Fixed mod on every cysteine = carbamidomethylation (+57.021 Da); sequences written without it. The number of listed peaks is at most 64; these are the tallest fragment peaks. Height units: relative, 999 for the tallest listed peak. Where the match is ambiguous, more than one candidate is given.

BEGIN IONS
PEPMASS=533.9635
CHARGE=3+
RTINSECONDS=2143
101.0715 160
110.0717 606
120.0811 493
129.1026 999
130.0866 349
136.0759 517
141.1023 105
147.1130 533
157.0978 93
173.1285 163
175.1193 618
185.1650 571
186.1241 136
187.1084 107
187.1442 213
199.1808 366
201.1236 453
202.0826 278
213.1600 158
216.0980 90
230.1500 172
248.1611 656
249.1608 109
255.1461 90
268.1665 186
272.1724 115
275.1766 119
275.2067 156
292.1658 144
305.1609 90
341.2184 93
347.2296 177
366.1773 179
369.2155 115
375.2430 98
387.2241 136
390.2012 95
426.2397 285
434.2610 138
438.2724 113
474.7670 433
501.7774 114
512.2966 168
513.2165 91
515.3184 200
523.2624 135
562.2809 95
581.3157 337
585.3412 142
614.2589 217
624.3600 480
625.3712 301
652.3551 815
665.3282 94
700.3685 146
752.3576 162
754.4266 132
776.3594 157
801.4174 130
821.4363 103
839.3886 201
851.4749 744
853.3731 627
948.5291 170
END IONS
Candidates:
  QRPAAGAPPELHSLR (very strong, 99%)
Mods: none
Monoisotopic mass: 1598.8641 Da
Bonds covered: 6 of 14
Protein: Protein Hook homolog 2 (HOOK2, Q96ED9)
Species: Homo sapiens
Observed mass: 1598.869 Da
Order not shown by the fragments: Q1-G6, E10-L11, H12-L14
Fragment ions: 175.1193 [y1], 512.2966 [y4], 754.4266 [y6], 851.4749 [y7], 426.2397 [y7^2], 948.5291 [y8], 474.7670 [y8^2], 581.3157 [b6], 652.3551 [b7], 501.7774 [y9-17^2], 101.0715 [a1], 624.3600 [a7], 110.0717 [immonium H]
Probable co-eluting peptide: DIHM[Oxidation]TPSTDFYKK (3+, m/z 533.59): 147.1130 [y1], 275.2067 [y2], 366.1773 [b3], 438.2724 [y3], 513.2165 [b4], 585.3412 [y4], 614.2589 [b5], 700.3685 [y5], 801.4174 [y6]

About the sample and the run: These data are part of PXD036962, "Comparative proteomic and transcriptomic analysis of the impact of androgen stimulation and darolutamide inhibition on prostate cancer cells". Sample source (organism): Homo sapiens. Sample conditions: strain: VCaP; material: prostate cancer cell line. Peptides were produced with trypsin as the protease. These are HCD spectra acquired on Q Exactive Plus.